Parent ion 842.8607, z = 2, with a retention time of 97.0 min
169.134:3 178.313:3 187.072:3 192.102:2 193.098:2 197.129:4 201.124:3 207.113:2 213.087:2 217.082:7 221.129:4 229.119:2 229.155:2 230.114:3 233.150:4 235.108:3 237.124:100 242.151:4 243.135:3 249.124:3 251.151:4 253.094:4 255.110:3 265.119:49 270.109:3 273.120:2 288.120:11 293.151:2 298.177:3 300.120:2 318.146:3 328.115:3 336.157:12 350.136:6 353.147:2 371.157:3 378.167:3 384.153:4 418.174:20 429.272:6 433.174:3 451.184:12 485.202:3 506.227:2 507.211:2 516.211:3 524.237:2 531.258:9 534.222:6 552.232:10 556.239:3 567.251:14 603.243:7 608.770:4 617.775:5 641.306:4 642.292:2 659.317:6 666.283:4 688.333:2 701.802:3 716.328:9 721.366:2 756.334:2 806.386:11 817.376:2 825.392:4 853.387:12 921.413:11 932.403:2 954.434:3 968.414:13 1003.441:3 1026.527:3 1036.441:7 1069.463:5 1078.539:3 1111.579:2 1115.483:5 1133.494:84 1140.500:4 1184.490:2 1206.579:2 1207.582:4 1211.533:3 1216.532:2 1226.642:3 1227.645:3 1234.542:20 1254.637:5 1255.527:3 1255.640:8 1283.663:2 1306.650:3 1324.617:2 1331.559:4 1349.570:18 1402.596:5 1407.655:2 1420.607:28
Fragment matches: 187.072: int(AD), 207.113: int(YA-CO), 213.087: int(PD), 217.082: int(DT), 235.108: int(YA), 237.124: a(2), 242.151: int(QL), 251.151: int(LH), 253.094: int(HN[Deamidated]), 265.119: b(2), 270.109: int(ADT-H2O), 288.120: int(ADT), 318.146: b(3)-H2O, 328.115: int(PDD), 336.157: b(3), 350.136: int(YAD), 418.174: y(3), 433.174: b(4)-H2O, 451.184: b(4), 524.237: a(5), 531.258: y(4), 534.222: b(5)-H2O, 552.232: b(5), 567.251: y(9)^2, 603.243: int(PDDFQ), 608.770: y(10)-H2O^2, 617.775: y(10)^2, 642.292: y(5)-NH3, 659.317: y(5), 666.283: y(11)-H2O^2, 701.802: y(12)-H2O^2, 716.328: int(PDDFQL), 806.386: y(6), 921.413: y(7), 1036.441: y(8), 1115.483: y(9)-H2O, 1133.494: y(9), 1216.532: y(10)-H2O, 1234.542: y(10), 1331.559: y(11)-H2O, 1349.570: y(11), 1402.596: y(12)-H2O, 1420.607: y(12)
Assignment: TYADTPDDFQLHN[Deamidated]F - good, 95%
PTMs: deamidation on N13
Formula: C76H101N17O27
Monoisotopic mass: 1683.7053 Da
Explained intensity: 73%
Bond coverage: 10 of 13
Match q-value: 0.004
Organism: Homo sapiens
Precursor neutral mass: 1683.707 Da

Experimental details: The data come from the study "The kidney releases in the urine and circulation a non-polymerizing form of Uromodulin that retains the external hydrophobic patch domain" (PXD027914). The sample is from Homo sapiens. Peptides were produced with chymotrypsin as the protease. The data were collected using HCD fragmentation.